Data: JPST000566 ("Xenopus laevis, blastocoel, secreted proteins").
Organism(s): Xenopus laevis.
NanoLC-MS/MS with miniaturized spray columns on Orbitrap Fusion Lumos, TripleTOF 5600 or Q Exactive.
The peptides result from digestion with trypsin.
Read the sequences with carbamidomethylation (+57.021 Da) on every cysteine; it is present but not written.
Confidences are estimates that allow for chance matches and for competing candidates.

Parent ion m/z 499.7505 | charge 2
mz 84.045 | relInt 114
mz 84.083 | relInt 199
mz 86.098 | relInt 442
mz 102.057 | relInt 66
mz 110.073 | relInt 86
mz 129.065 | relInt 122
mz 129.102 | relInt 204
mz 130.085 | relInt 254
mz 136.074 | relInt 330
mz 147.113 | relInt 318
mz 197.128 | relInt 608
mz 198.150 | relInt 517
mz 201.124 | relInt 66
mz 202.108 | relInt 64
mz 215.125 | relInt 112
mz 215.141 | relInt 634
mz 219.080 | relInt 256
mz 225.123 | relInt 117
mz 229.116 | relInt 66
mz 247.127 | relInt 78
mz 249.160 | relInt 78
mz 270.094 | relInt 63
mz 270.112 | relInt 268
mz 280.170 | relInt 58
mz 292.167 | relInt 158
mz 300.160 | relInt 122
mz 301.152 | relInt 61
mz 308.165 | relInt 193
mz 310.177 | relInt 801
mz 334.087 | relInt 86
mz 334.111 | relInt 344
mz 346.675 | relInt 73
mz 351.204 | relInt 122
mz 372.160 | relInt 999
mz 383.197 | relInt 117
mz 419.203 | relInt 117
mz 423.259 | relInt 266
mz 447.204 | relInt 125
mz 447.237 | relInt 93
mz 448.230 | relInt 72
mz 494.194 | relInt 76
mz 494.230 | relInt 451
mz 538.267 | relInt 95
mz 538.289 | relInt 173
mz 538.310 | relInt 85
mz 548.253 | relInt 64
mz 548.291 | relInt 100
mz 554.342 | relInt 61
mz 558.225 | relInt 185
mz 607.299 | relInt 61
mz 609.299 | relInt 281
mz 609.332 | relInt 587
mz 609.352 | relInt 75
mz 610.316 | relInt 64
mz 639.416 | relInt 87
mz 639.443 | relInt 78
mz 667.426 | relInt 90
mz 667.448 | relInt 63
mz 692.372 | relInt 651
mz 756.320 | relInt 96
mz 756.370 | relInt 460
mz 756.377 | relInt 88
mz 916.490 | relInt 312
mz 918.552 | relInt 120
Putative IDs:
1. EIM(ox)ADIYK - 0.99
Elemental formula: C44H71N9O15S | Share of listed intensity explained: 59% | Bond coverage: 6 of 7 | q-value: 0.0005 | Protein: Cathepsin B (ctsb.L, Q7ZWX2) | Taxon: Xenopus laevis | Neutral mass: 997.486 Da
Fragment matches: 147.113 y1, 310.177 y2, 423.259 y3, 538.289 y4, 609.332 y5, 756.370 y6, 129.102 y1-H2O, 130.085 y1-NH3, 292.167 y2-H2O, 692.372 y6-CH4SO, 225.123 b2-H2O, 372.160 b3-H2O, 558.225 b5-H2O, 102.057 a1, 215.141 a2, 201.124 internal DI-CO, 219.080 internal M(ox)A, 229.116 internal DI, 300.160 internal ADI, 334.111 internal M(ox)AD, 84.045 imm(E-H2O), 84.083 imm(K-NH3), 86.098 imm(L/I), 136.074 imm(Y)